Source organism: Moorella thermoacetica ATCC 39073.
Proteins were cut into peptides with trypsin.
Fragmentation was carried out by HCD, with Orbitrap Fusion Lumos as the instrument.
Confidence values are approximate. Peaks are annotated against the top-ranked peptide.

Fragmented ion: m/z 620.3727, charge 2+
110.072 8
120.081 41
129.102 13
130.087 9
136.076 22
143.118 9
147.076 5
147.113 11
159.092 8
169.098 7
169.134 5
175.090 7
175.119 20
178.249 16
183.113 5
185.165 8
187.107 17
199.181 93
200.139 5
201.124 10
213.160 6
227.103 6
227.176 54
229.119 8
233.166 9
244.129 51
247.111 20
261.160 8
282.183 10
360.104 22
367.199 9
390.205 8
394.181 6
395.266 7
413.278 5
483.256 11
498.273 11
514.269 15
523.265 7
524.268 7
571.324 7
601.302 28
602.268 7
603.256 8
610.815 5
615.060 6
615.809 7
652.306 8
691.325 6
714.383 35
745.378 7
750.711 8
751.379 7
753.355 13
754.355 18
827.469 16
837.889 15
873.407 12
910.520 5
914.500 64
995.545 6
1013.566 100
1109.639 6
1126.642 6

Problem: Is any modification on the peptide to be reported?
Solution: Nope.

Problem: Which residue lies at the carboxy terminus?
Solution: Lysine, K.

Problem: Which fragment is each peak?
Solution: 120.081 is imm F, 129.102 is y1-H2O, 130.087 is y1-NH3, 136.076 is imm Y, 147.113 is y1, 169.098 is int VS-H2O, 183.113 is int SI-H2O, 185.165 is int IV-CO, 187.107 is int VS, 199.181 is a2, 201.124 is int SI, 213.160 is int IV, 227.176 is b2, 367.199 is y3, 395.266 is b4-H2O, 413.278 is b4, 514.269 is y4, 601.302 is y5, 714.383 is y6, 827.469 is y7, 914.500 is y8, 995.545 is y9-H2O, 1013.566 is y9, 1109.639 is y10-NH3, 1126.642 is y10

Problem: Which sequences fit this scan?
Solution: LIVSIISFGYK
ID confidence: confident
Not ruled out: nothing close